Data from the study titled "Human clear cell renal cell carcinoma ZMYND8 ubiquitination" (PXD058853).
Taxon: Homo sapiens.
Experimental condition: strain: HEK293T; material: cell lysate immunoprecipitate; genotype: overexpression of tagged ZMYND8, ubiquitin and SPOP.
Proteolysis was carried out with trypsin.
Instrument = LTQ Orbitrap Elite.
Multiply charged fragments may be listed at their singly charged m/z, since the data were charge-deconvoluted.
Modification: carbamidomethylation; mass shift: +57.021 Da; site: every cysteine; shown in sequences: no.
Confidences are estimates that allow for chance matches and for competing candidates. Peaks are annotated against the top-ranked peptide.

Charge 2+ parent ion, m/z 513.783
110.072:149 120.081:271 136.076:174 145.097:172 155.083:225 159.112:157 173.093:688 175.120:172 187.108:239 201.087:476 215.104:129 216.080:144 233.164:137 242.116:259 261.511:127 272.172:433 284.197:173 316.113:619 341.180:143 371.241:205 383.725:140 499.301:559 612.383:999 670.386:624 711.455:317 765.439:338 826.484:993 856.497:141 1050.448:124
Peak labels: y1 +R at 175.120; y2 +P at 272.172; y3 +V at 371.241; y4 +Q at 499.301; y5 +I at 612.383; y6 +V at 711.455; y7 +D at 826.484; b2 +AE at 201.087; b3 +D at 316.113; a2 at 173.093; internal DV-CO at 187.108; internal DV at 215.104
Candidates:
1) AEDVIQVPR	almost certain
Modified residues: none; Monoisotopic mass: 1025.5506 Da; Share of listed intensity explained: 63%; Backbone bonds with an ion: 7 of 8; From protein: Fragile X messenger ribonucleoprotein 1 (FMR1, Q06787); Species: Homo sapiens; Precursor neutral mass: 1025.551 Da; Termini: one end was not made by the enzyme